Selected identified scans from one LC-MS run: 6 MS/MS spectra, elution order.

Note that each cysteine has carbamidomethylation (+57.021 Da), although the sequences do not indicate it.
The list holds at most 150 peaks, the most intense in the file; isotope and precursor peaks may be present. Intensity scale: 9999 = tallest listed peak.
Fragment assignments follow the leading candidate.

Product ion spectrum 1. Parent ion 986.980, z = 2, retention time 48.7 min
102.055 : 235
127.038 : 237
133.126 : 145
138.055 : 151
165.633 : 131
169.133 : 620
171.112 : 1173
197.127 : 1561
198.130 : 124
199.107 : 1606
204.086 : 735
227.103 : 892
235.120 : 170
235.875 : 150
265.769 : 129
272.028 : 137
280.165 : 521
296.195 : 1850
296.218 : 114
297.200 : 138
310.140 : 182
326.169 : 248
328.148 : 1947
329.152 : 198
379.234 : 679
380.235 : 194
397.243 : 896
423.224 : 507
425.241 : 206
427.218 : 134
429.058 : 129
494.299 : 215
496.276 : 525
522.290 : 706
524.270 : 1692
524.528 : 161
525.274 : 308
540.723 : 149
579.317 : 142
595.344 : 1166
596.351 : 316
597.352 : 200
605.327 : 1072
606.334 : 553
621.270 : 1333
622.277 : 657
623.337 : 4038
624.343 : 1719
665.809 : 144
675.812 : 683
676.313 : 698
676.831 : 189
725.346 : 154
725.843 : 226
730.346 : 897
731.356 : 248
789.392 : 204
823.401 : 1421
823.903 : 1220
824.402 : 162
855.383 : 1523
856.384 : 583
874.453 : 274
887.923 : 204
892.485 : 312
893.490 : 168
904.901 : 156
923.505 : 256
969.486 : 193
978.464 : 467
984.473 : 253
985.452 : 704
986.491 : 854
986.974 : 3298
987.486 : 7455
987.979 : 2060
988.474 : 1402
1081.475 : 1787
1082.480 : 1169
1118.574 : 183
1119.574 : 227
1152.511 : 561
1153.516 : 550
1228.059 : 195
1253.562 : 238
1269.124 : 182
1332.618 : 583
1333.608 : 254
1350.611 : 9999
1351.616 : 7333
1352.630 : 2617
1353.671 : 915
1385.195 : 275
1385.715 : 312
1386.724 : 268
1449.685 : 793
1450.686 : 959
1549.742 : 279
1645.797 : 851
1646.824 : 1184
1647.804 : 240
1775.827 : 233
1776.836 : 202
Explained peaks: 102.055: imm(E); 169.133: internal PV-CO; 171.112: a2; 197.127: internal PV; 198.130: internal PV 13C; 199.107: b2; 227.103: internal PE; 235.120: internal PH; 296.195: internal PVV; 297.200: internal PVV 13C; 310.140: b3-H2O; 326.169: internal EPV; 328.148: b3; 329.152: b3 13C; 397.243: internal VVPT; 423.224: internal PEPV; 425.241: internal EPVV; 494.299: internal PVVPT; 496.276: a5; 522.290: internal PEPVV; 524.270: b5; 525.274: b5 13C; 595.344: a6; 596.351: a6 13C; 597.352: a6 13C2; 605.327: b6-H2O; 606.334: b6-H2O 13C; 621.270: y6; 622.277: y6 13C; 623.337: b6; 624.343: b6 13C; 675.812: y13++; 676.313: y13++ 13C; 725.346: y14++; 725.843: y14++ 13C; 823.401: y16++; 823.903: y16++ 13C; 824.402: y16++ 13C2; 855.383: y8; 856.384: y8 13C; 874.453: b9-H2O; 887.923: y17++; 892.485: b9; 893.490: b9 13C; 978.464: parent-NH3++; 986.974: parent++; 1081.475: y10; 1082.480: y10 13C; 1118.574: b11; 1119.574: b11 13C; 1152.511: y11; 1153.516: y11 13C; 1253.562: y12; 1350.611: y13; 1351.616: y13 13C; 1352.630: y13 13C2; 1449.685: y14; 1450.686: y14 13C; 1645.797: y16
Sequences that fit:
  TPEPVVPTAPEPHPTTSTD | 0.99

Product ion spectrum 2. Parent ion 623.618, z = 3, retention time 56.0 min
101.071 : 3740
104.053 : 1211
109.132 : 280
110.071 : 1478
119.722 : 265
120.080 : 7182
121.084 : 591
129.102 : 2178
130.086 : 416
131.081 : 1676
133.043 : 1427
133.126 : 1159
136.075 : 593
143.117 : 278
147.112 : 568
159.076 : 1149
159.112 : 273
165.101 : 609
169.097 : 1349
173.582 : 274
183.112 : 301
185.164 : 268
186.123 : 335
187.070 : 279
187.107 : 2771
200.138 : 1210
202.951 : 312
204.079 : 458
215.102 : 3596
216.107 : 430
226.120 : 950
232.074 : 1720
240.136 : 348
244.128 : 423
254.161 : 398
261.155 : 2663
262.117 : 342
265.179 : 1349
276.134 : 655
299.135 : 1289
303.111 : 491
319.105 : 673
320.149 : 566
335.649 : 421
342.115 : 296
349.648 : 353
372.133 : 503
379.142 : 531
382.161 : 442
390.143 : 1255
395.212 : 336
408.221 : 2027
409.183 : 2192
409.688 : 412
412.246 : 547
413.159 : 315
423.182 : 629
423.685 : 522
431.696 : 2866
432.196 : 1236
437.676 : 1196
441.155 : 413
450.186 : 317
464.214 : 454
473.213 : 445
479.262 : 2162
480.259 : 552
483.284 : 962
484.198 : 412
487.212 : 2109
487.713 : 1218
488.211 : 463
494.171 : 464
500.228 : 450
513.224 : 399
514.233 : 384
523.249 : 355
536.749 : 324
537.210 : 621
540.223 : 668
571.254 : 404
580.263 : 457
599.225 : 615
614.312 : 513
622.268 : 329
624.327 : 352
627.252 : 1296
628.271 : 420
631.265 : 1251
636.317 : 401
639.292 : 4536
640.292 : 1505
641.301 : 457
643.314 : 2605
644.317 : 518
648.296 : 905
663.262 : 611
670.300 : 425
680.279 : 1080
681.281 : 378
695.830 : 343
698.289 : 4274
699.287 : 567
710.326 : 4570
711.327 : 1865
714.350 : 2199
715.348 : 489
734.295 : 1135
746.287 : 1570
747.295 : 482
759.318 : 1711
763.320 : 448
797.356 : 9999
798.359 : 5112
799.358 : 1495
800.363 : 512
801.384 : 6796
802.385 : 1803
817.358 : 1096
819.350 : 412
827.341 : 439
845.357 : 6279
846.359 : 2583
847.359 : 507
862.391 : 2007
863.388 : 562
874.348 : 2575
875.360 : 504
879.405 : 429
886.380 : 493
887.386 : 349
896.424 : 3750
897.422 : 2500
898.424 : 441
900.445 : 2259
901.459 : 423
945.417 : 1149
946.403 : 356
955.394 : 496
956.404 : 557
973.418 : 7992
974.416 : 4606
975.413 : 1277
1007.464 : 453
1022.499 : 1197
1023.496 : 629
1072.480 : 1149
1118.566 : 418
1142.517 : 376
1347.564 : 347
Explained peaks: 101.071: imm(Q); 104.053: imm(M); 110.071: imm(H); 120.080: imm(F); 121.084: imm(F) 13C; 129.102: y1-H2O; 130.086: y1-NH3; 131.081: y2++; 133.043: imm(C(cam)); 147.112: y1; 159.076: internal SA; 187.107: a2; 204.079: internal AC-CO; 215.102: b2; 216.107: b2 13C; 232.074: internal AC; 240.136: y4++; 244.128: y2-NH3; 261.155: y2; 262.117: internal FN; 276.134: internal FQ; 303.111: internal ACA; 319.105: internal SAC; 320.149: y5++; 349.648: b7++; 379.142: internal CAF; 390.143: internal SACA; 408.221: y3; 413.159: internal MGHS; 423.182: b8++; 423.685: b8++ 13C; 441.155: internal DMGH; 479.262: y4; 487.212: b9++; 487.713: b9++ 13C; 488.211: b9++ 13C2; 536.749: b10++; 540.223: b5; 571.254: b11-H2O++; 580.263: b11++; 627.252: b6; 639.292: y5; 640.292: y5 13C; 641.301: y5 13C2; 680.279: b7-H2O; 681.281: b7-H2O 13C; 698.289: b7; 699.287: b7 13C; 710.326: y6; 711.327: y6 13C; 797.356: y7; 798.359: y7 13C; 799.358: y7 13C2; 800.363: y7 13C3; 817.358: a8; 819.350: y15-NH3++; 827.341: b8-H2O; 845.357: b8; 846.359: b8 13C; 847.359: b8 13C2; 879.405: y8-NH3; 896.424: y8; 897.422: y8 13C; 898.424: y8 13C2; 945.417: a9; 955.394: b9-H2O; 956.404: b9-H2O 13C; 973.418: b9; 974.416: b9 13C; 975.413: b9 13C2; 1007.464: y9-NH3; 1072.480: b10
Sequences that fit:
  VDMGHSAFQVSACAFNK | 0.99

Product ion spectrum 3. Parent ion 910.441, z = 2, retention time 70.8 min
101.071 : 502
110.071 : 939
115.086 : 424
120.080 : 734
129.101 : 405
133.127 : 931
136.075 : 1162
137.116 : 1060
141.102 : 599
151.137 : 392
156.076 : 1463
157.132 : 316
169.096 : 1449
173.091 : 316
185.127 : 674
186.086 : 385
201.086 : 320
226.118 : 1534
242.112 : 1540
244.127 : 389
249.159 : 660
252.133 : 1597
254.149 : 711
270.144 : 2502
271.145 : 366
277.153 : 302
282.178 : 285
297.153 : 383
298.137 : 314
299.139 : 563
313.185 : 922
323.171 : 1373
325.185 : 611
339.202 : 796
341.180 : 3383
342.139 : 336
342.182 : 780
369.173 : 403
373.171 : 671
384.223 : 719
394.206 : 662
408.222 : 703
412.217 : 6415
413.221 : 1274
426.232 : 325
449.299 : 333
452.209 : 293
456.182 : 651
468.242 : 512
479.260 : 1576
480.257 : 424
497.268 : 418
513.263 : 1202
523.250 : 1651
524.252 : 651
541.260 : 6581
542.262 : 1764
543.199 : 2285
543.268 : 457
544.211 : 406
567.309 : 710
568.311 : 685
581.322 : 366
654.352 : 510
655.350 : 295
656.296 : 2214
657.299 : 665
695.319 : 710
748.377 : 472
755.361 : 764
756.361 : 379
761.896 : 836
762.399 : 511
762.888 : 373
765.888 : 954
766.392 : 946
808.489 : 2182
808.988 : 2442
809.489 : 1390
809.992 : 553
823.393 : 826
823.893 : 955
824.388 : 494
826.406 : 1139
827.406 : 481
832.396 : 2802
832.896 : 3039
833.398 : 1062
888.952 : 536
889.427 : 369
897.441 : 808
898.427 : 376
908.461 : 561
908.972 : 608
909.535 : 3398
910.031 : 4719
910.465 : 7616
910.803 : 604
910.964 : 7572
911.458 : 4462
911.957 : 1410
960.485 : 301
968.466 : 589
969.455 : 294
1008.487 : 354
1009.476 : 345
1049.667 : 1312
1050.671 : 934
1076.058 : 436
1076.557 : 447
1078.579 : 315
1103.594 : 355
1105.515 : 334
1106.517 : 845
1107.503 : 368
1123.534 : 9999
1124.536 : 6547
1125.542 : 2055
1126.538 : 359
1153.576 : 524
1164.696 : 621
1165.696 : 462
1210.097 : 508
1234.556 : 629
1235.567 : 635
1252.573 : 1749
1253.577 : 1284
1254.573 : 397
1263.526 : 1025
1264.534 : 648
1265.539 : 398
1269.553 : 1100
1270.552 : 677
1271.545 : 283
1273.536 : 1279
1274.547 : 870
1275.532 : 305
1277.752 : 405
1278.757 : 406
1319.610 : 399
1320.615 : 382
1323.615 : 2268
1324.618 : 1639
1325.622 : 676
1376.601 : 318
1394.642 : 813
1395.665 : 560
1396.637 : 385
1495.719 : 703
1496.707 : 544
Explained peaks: 110.071: imm(H); 129.101: a1; 156.076: y1; 226.118: internal ATA-H2O; 244.127: internal ATA; 252.133: internal PAT-H2O; 254.149: b2; 270.144: internal PAT; 271.145: internal PAT 13C; 298.137: internal AEP; 325.185: b3; 341.180: internal PATA; 342.139: y3; 342.182: internal PATA 13C; 369.173: internal AAEP; 373.171: internal TAAE; 408.222: b4-H2O; 412.217: internal PATAA; 413.221: internal PATAA 13C; 426.232: b4; 456.182: y4; 468.242: internal PEAAV; 479.260: b5-H2O; 497.268: b5; 541.260: internal PATAAE; 542.262: internal PATAAE 13C; 543.268: internal PATAAE 13C2; 581.322: internal PEAAVI; 656.296: y6; 657.299: y6 13C; 755.361: y7; 756.361: y7 13C; 823.393: y17-H2O++; 823.893: y17-NH3++; 824.388: y17-NH3++ 13C; 826.406: y8; 827.406: y8 13C; 832.396: y17++; 832.896: y17++ 13C; 833.398: y17++ 13C2; 897.441: y9; 1105.515: y11-H2O; 1106.517: y11-NH3; 1123.534: y11; 1124.536: y11 13C; 1125.542: y11 13C2; 1126.538: y11 13C3; 1234.556: y12-H2O; 1235.567: y12-H2O 13C; 1252.573: y12; 1253.577: y12 13C; 1254.573: y12 13C2; 1323.615: y13; 1324.618: y13 13C; 1325.622: y13 13C2; 1394.642: y14
Sequences that fit:
  (+43.01)-LPATAAEPEAAVISNGEH | 0.99

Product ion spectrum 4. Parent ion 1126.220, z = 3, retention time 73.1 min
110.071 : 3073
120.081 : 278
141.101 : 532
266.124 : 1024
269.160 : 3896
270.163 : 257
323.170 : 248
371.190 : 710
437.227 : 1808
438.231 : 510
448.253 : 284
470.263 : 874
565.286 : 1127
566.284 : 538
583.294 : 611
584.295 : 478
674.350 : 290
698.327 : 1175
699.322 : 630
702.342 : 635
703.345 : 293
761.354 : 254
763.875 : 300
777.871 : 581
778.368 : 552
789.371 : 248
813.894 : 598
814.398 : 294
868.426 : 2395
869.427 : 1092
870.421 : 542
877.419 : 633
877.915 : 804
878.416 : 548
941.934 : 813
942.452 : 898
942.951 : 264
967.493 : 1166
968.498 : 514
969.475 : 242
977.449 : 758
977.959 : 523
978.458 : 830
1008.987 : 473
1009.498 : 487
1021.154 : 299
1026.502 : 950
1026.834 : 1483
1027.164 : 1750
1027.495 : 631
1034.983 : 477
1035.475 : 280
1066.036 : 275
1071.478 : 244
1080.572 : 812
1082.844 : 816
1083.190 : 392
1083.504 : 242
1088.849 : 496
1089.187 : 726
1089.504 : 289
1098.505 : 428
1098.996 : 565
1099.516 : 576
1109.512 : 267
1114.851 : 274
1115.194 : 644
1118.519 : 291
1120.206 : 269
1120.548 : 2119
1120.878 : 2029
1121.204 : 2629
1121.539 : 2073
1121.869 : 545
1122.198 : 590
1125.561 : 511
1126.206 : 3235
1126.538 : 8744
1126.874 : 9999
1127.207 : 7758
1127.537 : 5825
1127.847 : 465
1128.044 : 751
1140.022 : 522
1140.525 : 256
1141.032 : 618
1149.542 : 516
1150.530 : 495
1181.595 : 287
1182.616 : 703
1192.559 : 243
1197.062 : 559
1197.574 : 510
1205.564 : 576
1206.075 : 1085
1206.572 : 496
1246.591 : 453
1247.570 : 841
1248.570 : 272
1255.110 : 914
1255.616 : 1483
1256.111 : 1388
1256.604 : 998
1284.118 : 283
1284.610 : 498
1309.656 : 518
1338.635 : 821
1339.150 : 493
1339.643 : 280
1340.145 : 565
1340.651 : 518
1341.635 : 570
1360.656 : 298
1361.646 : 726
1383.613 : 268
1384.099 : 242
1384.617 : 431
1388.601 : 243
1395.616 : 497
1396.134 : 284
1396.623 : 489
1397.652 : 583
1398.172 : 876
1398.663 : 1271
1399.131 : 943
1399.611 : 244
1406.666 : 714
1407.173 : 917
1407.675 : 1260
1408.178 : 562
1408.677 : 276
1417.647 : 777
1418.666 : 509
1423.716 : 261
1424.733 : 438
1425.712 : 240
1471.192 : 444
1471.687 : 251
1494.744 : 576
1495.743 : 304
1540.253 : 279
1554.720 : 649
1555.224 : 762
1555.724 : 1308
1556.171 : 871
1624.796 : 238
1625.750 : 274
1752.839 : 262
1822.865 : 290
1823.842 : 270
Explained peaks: 110.071: imm(H); 266.124: internal HQ; 269.160: y2; 270.163: y2 13C; 437.227: b3; 438.231: b3 13C; 565.286: b4; 566.284: b4 13C; 583.294: y4; 584.295: y4 13C; 674.350: a5; 698.327: y5; 702.342: b5; 703.345: b5 13C; 777.871: b13++; 778.368: b13++ 13C; 789.371: b6; 868.426: y7; 869.427: y7 13C; 877.419: b15++; 877.915: b15++ 13C; 878.416: b15++ 13C2; 941.934: b16++; 967.493: y8; 968.498: y8 13C; 977.449: b17++; 977.959: b17++ 13C; 978.458: b17++ 13C2; 1008.987: y18++; 1080.572: y9; 1089.504: b19-H2O++; 1098.505: b19++; 1118.519: b9; 1120.206: parent-H2O+++; 1120.548: parent-NH3+++; 1120.878: parent-NH3+++ 13C; 1121.204: parent-NH3+++ 13C2; 1121.539: parent-NH3+++ 13C3; 1126.206: parent+++; 1126.538: parent+++ 13C; 1126.874: parent+++ 13C2; 1127.207: parent+++ 13C3; 1140.022: b20-H2O++; 1140.525: b20-H2O++ 13C; 1141.032: b20-H2O++ 13C2; 1197.062: b21-NH3++; 1197.574: b21-NH3++ 13C; 1205.564: b21++; 1206.075: b21++ 13C; 1206.572: b21++ 13C2; 1246.591: b22-NH3++; 1247.570: b10; 1248.570: b10 13C; 1255.110: b22++; 1255.616: b22++ 13C; 1256.111: b22++ 13C2; 1256.604: b22++ 13C3; 1309.656: y11; 1340.145: b24++; 1340.651: b24++ 13C; 1360.656: b11; 1397.652: b25++; 1398.172: y25-NH3++; 1398.663: y25-NH3++ 13C; 1406.666: y25++; 1407.173: y25++ 13C; 1407.675: y25++ 13C2; 1408.178: y25++ 13C3; 1417.647: b12; 1423.716: y12; 1494.744: y13; 1495.743: y13 13C; 1554.720: b13; 1625.750: b14; 1822.865: y16
Sequences that fit:
  LWHQHSVTEEIGHAQEANQTLVGIDWQHL | 0.99

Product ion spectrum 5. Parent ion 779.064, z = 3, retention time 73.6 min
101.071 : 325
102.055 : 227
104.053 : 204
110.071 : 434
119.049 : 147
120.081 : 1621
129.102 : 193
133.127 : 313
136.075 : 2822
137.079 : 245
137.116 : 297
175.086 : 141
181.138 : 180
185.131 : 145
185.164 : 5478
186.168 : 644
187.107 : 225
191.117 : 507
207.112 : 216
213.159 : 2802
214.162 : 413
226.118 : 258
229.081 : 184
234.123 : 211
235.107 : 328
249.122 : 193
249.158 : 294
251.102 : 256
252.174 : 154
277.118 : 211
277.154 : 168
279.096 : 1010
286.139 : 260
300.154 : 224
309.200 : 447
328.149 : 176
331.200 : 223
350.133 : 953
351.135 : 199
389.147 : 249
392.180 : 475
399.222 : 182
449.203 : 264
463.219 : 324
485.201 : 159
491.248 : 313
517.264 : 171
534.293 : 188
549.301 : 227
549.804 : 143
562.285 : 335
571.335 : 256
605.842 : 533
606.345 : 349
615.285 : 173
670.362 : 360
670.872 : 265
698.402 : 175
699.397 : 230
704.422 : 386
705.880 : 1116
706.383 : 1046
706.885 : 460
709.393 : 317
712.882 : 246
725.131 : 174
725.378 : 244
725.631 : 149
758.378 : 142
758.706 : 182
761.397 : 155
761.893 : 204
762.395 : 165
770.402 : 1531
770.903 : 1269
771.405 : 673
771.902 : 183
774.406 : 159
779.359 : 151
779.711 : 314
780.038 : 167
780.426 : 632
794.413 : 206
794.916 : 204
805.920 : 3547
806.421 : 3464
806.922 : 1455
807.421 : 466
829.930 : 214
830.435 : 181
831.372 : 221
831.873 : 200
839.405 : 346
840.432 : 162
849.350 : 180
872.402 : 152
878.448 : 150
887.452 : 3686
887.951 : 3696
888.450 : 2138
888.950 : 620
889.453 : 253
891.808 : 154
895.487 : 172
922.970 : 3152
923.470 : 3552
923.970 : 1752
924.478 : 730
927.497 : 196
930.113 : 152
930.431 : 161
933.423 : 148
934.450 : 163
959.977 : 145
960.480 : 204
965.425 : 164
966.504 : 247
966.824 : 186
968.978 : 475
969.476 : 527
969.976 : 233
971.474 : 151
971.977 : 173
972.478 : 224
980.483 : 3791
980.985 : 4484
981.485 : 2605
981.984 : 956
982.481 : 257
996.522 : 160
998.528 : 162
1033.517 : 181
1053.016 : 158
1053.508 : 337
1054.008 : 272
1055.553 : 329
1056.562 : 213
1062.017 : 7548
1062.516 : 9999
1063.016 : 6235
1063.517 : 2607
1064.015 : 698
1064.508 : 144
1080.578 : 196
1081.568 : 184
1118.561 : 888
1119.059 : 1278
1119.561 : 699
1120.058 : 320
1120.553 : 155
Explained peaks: 101.071: imm(Q); 102.055: imm(E); 136.075: imm(Y); 137.079: imm(Y) 13C; 185.164: a2; 186.168: a2 13C; 207.112: internal AY-CO; 213.159: b2; 214.162: b2 13C; 226.118: internal QP; 235.107: internal AY; 249.158: internal LY-CO; 251.102: internal YD-CO; 277.154: internal LY; 279.096: internal YD; 300.154: internal ELG; 350.133: internal YDA; 351.135: internal YDA 13C; 392.180: internal LYD; 463.219: internal LYDA; 491.248: b4; 534.293: a5; 549.301: y9++; 549.804: y9++ 13C; 562.285: b5; 571.335: y4; 605.842: y10++; 606.345: y10++ 13C; 670.362: y11++; 699.397: y5; 705.880: y12++; 706.383: y12++ 13C; 706.885: y12++ 13C2; 761.397: y13-H2O++; 761.893: y13-NH3++; 762.395: y13-NH3++ 13C; 770.402: y13++; 770.903: y13++ 13C; 771.405: y13++ 13C2; 771.902: y13++ 13C3; 805.920: y14++; 806.421: y14++ 13C; 806.922: y14++ 13C2; 807.421: y14++ 13C3; 878.448: y15-H2O++; 887.452: y15++; 887.951: y15++ 13C; 888.450: y15++ 13C2; 888.950: y15++ 13C3; 895.487: y7-NH3; 922.970: y16++; 923.470: y16++ 13C; 923.970: y16++ 13C2; 924.478: y16++ 13C3; 971.474: y17-H2O++; 971.977: y17-H2O++ 13C; 972.478: y17-H2O++ 13C2; 980.483: y17++; 980.985: y17++ 13C; 981.485: y17++ 13C2; 981.984: y17++ 13C3; 1053.016: y18-H2O++; 1053.508: y18-NH3++; 1054.008: y18-NH3++ 13C; 1062.017: y18++; 1062.516: y18++ 13C; 1063.016: y18++ 13C2; 1063.517: y18++ 13C3; 1118.561: y19++; 1119.059: y19++ 13C; 1119.561: y19++ 13C2; 1120.058: y19++ 13C3
Sequences that fit:
  VLYDAYAEAELGQGRQPLRW | 0.99

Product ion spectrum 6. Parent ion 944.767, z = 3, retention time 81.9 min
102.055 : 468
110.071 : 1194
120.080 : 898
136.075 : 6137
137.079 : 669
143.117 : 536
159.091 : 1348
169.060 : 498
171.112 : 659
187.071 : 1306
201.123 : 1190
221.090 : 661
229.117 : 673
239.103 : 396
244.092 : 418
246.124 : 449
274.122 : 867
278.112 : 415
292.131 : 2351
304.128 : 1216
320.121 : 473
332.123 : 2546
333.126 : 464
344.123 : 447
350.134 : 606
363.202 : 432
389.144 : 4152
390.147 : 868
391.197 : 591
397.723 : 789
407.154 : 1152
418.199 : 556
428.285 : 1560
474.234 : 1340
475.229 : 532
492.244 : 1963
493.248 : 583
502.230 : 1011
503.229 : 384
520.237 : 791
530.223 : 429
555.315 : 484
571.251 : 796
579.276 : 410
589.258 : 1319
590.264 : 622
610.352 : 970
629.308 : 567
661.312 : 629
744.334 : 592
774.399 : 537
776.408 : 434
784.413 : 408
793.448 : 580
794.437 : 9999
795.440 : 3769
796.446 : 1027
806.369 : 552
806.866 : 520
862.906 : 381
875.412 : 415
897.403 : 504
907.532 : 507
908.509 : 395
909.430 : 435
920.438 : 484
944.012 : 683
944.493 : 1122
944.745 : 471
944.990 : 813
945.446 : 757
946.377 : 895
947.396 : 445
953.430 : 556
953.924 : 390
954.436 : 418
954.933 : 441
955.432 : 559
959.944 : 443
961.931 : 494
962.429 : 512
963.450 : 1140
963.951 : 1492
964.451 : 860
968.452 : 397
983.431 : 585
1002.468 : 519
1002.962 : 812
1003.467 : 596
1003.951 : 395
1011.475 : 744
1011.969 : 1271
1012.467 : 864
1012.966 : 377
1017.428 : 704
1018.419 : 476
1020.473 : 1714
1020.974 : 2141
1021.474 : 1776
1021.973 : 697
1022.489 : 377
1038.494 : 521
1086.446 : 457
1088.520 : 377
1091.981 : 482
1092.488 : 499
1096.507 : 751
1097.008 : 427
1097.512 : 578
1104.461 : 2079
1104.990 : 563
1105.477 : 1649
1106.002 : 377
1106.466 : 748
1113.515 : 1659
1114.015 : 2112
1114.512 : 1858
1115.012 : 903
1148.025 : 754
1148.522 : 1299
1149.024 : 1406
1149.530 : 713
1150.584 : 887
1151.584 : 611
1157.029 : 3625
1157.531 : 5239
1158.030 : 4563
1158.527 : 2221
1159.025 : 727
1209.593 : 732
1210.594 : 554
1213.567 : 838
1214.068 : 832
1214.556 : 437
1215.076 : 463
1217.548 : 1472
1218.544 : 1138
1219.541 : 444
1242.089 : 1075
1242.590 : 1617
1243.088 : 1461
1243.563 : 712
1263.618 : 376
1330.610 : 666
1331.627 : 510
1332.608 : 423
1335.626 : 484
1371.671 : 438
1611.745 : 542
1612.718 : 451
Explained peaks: 102.055: a1; 110.071: imm(H); 136.075: imm(Y); 137.079: imm(Y) 13C; 143.117: internal GL-CO; 159.091: imm(W); 169.060: b2-H2O; 171.112: internal GL; 187.071: b2; 201.123: internal LS; 221.090: internal GY; 274.122: y2-H2O; 278.112: internal GYG; 292.131: y2; 332.123: b3-H2O; 333.126: b3-H2O 13C; 350.134: b3; 389.144: b4-H2O; 390.147: b4-H2O 13C; 391.197: y3; 407.154: b4; 474.234: y4-H2O; 492.244: y4; 493.248: y4 13C; 502.230: b5-H2O; 503.229: b5-H2O 13C; 520.237: b5; 589.258: b6-H2O; 590.264: b6-H2O 13C; 629.308: y5; 744.334: y6; 806.369: y15++; 806.866: y15++ 13C; 862.906: y16++; 946.377: y8; 963.450: y18++; 963.951: y18++ 13C; 964.451: y18++ 13C2; 1011.475: y19-H2O++; 1011.969: y19-NH3++; 1012.467: y19-NH3++ 13C; 1012.966: y19-NH3++ 13C2; 1017.428: y9; 1020.473: y19++; 1020.974: y19++ 13C; 1021.474: y19++ 13C2; 1021.973: y19++ 13C3; 1086.446: y10-H2O; 1104.461: y10; 1104.990: y20-NH3++; 1113.515: y20++; 1114.015: y20++ 13C; 1114.512: y20++ 13C2; 1115.012: y20++ 13C3; 1148.025: y21-H2O++; 1148.522: y21-NH3++; 1149.024: y21-NH3++ 13C; 1149.530: y21-NH3++ 13C2; 1157.029: y21++; 1157.531: y21++ 13C; 1158.030: y21++ 13C2; 1158.527: y21++ 13C3; 1213.567: y22++; 1214.068: y22++ 13C; 1217.548: y11; 1218.544: y11 13C; 1219.541: y11 13C2; 1242.089: y23++; 1242.590: y23++ 13C; 1243.088: y23++ 13C2; 1330.610: y12; 1611.745: y15
Sequences that fit:
  EGYGLSWNSNLSGHLLSASDDHTVCL | 0.99

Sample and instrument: Species of origin: Homo sapiens. The sample: extract: whole proteome; method: triplex SILAC (light/medium/heavy), basic reversed-phase fractionation, Q Exactive; silac mix: light lenalidomide 1 uM, medium lenalidomide 10 uM, heavy DMSO; fraction: 13. The data were collected using HCD fragmentation.